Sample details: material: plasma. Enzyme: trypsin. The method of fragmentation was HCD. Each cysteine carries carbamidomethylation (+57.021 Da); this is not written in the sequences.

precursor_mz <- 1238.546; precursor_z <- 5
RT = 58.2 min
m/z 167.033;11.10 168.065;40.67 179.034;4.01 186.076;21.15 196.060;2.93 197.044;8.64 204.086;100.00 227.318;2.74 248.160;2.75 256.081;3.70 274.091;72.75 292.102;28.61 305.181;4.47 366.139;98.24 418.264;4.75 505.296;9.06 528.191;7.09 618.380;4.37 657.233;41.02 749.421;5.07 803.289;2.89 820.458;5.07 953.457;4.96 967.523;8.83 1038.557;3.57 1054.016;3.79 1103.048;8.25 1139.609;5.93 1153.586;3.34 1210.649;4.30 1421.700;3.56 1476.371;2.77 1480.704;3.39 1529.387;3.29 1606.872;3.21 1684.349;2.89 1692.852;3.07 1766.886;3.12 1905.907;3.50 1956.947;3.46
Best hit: unassigned
Neutral mass: 6187.694 Da